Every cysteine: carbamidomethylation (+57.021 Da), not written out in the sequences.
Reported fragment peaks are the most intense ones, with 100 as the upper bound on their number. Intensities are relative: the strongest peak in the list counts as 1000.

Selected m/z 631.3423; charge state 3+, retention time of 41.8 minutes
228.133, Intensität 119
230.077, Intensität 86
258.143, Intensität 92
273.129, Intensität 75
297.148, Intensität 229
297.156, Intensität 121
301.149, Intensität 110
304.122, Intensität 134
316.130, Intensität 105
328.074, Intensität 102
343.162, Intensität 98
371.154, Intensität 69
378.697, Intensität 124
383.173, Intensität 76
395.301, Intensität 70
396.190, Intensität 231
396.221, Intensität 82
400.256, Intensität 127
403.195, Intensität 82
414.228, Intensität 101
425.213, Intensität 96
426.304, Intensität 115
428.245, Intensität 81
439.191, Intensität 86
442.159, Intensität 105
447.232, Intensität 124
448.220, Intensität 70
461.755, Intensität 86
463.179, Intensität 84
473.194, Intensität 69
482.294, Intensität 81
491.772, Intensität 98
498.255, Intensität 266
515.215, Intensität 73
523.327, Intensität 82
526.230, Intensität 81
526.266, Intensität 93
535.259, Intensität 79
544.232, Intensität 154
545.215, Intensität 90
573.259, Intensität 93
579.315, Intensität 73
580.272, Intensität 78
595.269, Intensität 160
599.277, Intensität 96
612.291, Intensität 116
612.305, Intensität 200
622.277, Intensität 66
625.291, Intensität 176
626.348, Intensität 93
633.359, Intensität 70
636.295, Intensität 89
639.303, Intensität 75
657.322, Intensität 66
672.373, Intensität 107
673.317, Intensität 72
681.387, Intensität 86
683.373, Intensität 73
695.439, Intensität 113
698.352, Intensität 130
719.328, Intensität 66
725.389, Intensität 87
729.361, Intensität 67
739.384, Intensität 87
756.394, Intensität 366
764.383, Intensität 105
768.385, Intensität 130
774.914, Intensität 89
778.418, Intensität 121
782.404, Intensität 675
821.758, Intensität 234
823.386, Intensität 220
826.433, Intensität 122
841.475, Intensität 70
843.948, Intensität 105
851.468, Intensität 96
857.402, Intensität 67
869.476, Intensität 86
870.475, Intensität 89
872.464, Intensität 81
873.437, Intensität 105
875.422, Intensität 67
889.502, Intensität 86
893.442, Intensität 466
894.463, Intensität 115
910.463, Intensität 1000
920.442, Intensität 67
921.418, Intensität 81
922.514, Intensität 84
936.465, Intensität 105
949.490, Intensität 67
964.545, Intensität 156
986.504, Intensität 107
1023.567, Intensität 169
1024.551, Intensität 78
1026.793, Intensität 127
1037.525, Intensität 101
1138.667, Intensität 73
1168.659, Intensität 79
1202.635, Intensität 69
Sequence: IGGDVSGGLLLQGLNYSTK [favoured] / IAGDVSGGVLLQGLNYSTK [outside chance]
Matched peaks (first sequence): 498.255 -> y4; 612.305 -> y5; 725.389 -> y6; 782.404 -> y7; 910.463 -> y8; 1023.567 -> y9; 228.133 -> b3; 343.162 -> b4; 756.394 -> b9; 869.476 -> b10; 595.269 -> y5-17; 764.383 -> y7-18; 893.442 -> y8-17; 625.291 -> b8-18; 851.468 -> b10-18; 964.545 -> b11-18; 841.475 -> a10; 230.077 -> internal-GGD; 301.149 -> internal-VSGG; 448.220 -> internal-GLNY; 870.475 -> b10+i

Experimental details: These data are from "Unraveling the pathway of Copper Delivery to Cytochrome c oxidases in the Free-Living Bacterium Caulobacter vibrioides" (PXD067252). In terms of species, the sample is from Caulobacter vibrioides NA1000. Sample details: strain: NA1000; material: whole cells. The digest was prepared with trypsin. The mass spectrometer was timsTOF Pro.